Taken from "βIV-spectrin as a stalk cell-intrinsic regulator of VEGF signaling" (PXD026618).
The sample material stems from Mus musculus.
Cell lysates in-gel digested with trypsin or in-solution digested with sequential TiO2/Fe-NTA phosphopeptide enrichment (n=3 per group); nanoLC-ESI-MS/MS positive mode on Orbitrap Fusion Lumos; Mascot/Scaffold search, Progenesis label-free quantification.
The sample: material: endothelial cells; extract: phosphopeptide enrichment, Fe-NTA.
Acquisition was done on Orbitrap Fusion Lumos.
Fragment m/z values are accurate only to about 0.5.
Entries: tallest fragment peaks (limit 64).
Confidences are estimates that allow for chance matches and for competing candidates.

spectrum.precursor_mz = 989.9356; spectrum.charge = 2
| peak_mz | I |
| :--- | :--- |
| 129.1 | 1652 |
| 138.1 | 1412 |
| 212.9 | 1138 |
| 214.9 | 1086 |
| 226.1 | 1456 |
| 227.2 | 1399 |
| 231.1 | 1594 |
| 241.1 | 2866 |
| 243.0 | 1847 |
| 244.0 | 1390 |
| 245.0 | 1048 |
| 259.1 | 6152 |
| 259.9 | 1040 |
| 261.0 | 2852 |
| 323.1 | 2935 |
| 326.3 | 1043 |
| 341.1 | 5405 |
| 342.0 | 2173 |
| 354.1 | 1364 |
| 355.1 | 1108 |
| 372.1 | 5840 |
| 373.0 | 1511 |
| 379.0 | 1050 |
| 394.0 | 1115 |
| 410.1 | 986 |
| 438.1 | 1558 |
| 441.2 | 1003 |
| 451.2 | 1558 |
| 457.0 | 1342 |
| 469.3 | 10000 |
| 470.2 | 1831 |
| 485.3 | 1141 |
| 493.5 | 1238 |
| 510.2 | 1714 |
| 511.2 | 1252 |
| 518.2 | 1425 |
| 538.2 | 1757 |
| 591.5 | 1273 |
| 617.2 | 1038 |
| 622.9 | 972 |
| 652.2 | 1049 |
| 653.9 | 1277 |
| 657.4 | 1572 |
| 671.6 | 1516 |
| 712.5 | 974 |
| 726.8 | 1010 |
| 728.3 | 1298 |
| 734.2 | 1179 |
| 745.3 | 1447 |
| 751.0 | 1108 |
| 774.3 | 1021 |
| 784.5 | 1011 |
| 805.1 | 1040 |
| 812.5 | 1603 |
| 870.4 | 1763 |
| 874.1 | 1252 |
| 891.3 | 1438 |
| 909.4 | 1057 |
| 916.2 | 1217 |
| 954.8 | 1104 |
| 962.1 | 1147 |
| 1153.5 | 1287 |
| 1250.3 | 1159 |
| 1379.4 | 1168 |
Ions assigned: 469.3 -> y4; 259.1 -> b2; 485.3 -> b4; 728.3 -> b6; 129.1 -> y1-H2O; 451.2 -> y4-H2O; 538.2 -> y5-H3PO4; 652.2 -> y6-H3PO4; 909.4 -> y8-H3PO4; 1153.5 -> y10-H3PO4; 241.1 -> b2-H2O; 354.1 -> b3-H2O; 231.1 -> a2; 372.1 -> b3 or y3; 470.2 -> y4 iso1
Leading candidate: EELLENEDEQNS[+79.9663]PPKK
Probability correct: 99%
Mods: phosphorylation on S12 | Molecular formula: C79H128N21O36P | Backbone bonds with an ion: 4 of 15 | Protein match: Sister chromatid cohesion protein PDS5 homolog B (Pds5b, Q4VA53) | Organism: Mus musculus | Observed mass: 1977.857 Da | Order not fixed by the main ion series: E5-N6, E7-S12, P13-K16